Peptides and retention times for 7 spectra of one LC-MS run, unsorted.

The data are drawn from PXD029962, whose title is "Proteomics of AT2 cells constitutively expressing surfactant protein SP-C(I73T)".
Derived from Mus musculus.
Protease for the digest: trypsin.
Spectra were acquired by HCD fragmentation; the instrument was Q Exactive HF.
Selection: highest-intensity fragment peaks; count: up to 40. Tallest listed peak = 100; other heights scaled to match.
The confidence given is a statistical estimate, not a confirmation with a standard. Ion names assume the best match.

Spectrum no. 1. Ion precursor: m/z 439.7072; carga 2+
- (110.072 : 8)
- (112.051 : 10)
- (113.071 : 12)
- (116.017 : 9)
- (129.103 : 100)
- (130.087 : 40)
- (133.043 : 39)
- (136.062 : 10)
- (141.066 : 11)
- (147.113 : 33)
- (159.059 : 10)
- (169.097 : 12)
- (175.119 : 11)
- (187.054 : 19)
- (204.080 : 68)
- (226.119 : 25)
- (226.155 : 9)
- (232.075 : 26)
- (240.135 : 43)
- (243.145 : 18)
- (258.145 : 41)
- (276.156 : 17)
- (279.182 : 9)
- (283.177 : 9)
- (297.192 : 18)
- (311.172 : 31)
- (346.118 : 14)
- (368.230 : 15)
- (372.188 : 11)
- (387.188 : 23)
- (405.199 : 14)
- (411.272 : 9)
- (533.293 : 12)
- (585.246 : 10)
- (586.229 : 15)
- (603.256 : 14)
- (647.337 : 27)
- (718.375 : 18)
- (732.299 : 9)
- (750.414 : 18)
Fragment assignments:
129.10	y1-H2O
204.08	a2
258.15	y2-H2O
130.09	y1-NH3
133.04	a1
147.11	y1
647.34	y5
232.08	b2
387.19	y3-H2O
243.15	NK internal
718.38	y6
276.16	y2
586.23	b5-NH3
405.20	y3
603.26	b5
346.12	b3
533.29	y4
372.19	NKE internal
585.25	b5-H2O
732.30	b6
Candidates, best first:
1) C(cam)ANKEEK, 0.99
tR = 7.1 min

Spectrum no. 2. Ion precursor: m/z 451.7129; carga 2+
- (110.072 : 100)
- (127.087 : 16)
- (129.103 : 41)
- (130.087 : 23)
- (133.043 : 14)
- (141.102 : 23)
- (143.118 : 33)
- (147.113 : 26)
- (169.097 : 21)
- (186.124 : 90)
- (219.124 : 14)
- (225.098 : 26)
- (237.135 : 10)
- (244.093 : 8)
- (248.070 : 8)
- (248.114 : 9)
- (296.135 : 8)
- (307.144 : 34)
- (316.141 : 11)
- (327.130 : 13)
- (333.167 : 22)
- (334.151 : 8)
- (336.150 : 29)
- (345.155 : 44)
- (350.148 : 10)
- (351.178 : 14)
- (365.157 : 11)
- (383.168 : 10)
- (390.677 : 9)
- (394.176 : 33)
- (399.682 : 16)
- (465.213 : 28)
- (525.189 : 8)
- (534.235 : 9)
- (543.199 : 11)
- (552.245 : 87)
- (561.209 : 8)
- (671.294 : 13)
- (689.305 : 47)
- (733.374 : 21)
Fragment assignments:
110.07	imm H
186.12	a2
552.25	y5
689.31	y6
345.16	y6²⁺
129.10	y1-H2O
307.14	y2
394.18	y3
336.15	y6-H2O²⁺
465.21	y4
147.11	y1
225.10	HS internal
130.09	y1-NH3
333.17	b3-H2O
133.04	imm C(cam)
351.18	b3
671.29	y6-H2O
383.17	HSAS internal
237.14	VH internal
534.24	y5-H2O
334.15	b3-NH3
248.07	SC(cam) internal
296.14	HSA internal
Candidates, best first:
1) NVHSASC(cam)K, 0.99
tR = 12.6 min

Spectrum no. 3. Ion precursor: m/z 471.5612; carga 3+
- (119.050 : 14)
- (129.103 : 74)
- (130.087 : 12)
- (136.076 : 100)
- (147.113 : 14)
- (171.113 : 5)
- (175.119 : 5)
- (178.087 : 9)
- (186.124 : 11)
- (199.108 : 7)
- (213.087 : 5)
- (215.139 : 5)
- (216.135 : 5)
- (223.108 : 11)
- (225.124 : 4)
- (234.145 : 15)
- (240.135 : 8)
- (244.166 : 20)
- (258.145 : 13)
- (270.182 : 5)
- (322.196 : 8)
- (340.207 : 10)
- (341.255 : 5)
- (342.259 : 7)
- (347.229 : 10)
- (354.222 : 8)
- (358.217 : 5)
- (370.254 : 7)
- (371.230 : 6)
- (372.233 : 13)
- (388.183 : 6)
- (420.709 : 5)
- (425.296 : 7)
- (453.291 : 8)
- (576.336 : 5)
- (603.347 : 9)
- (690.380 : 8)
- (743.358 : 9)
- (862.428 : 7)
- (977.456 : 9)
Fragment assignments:
136.08	imm Y
129.10	y1-H2O
234.15	y2
147.11	y1
130.09	y1-NH3
223.11	a2
347.23	y3
977.46	y9
690.38	y6
862.43	y8
388.18	SGKD internal
576.34	y5
216.14	y2-H2O
Candidates, best first:
1) YSGKDGN(deam)NTQLSK, 0.85
2) YSGKDGNN(deam)TQLSK, 0.10
tR = 9.7 min

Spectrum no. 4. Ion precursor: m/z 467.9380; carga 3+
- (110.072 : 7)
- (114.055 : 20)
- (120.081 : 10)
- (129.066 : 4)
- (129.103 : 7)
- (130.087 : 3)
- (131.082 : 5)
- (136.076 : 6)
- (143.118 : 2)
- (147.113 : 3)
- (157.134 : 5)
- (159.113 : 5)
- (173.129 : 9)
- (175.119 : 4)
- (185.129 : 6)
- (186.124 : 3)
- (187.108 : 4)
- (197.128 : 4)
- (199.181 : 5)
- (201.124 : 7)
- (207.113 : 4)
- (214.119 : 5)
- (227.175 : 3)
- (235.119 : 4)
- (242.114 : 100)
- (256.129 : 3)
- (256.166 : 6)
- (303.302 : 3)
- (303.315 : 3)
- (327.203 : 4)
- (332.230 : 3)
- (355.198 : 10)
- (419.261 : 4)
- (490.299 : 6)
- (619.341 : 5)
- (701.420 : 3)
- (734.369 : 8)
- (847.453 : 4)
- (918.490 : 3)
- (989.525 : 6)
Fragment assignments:
734.37	y6
129.10	y1-H2O
490.30	y4
989.53	y9
159.11	a2
619.34	y5
187.11	b2
419.26	y3
847.45	y7
147.11	y1
918.49	y8
332.23	y2
130.09	y1-NH3
Candidates, best first:
1) VSILAAIDEASK(cam)K, 0.90
tR = 99.4 min

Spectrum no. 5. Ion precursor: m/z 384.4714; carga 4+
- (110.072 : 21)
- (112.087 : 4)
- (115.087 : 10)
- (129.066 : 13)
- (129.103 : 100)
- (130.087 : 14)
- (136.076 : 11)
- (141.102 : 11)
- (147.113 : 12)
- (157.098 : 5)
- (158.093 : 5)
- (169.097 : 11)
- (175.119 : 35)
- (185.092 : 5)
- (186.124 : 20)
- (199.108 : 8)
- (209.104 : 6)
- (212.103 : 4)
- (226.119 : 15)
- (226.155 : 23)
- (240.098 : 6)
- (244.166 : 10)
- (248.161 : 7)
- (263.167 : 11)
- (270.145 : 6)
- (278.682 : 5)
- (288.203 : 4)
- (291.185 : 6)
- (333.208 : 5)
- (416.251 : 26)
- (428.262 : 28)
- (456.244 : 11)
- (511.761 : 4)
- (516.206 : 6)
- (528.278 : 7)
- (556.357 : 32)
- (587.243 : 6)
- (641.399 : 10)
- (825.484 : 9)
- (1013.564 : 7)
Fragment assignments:
129.10	y1-H2O
416.25	y4
130.09	y1-NH3
147.11	y1
141.10	a2
169.10	b2
641.40	y6
825.48	y8
1013.56	y10
248.16	y2
270.15	PAT internal
Candidates, best first:
1) APKPQTSPSPKPATK, 0.99
tR = 8.3 min

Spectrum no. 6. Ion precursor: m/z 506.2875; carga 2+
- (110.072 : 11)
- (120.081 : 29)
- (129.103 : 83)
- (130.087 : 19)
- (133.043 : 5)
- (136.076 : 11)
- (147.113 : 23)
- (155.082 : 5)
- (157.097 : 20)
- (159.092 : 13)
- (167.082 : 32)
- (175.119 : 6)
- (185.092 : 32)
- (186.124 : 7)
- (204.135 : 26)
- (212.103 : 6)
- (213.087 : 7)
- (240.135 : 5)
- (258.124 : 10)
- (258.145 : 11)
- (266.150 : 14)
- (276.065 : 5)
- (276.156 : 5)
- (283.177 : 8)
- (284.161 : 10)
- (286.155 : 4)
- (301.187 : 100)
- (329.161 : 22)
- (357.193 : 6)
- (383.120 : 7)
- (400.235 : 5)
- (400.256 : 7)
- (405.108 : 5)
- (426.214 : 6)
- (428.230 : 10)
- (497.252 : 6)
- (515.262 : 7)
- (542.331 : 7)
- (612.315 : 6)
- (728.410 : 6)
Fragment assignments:
301.19	y3
129.10	y1-H2O
185.09	b2
167.08	b2-H2O
204.14	y2
147.11	y1
329.16	WAA internal
157.10	a2
130.09	y1-NH3
266.15	b3-H2O
159.09	imm W
428.23	VWAA internal
258.12	WA internal
284.16	b3
283.18	y3-H2O
542.33	y6
186.12	y2-H2O
400.26	y4
612.32	b6
357.19	VWA internal
728.41	y7
155.08	PG internal
286.16	VW internal
Candidates, best first:
1) PSVWAAVPGK, 0.99
tR = 70.2 min

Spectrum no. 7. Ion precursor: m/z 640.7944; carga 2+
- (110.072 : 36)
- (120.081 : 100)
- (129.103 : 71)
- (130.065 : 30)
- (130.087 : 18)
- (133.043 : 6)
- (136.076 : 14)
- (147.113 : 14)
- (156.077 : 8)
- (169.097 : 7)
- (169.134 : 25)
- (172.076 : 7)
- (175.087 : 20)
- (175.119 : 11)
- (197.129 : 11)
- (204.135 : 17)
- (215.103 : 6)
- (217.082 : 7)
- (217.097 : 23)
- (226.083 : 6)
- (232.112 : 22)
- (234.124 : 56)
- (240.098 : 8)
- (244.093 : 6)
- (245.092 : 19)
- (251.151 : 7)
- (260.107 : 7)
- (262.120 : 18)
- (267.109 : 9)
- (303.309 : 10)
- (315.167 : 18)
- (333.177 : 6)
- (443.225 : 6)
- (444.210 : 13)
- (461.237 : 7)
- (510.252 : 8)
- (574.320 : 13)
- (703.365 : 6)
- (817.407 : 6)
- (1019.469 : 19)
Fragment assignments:
120.08	imm F
129.10	y1-H2O
234.12	a2
245.09	b2-NH3
1019.47	y9
315.17	y3-H2O
262.12	b2
130.09	y1-NH3
204.14	y2
147.11	y1
444.21	y4-NH3
574.32	y5
461.24	y4
333.18	y3
244.09	NQ(deam) internal
703.37	y6
817.41	y7
443.23	y4-H2O
Candidates, best first:
1) NFSDNQ(deam)LQEGK, 0.85
2) NFSDN(deam)QLQEGK, 0.15
tR = 31.1 min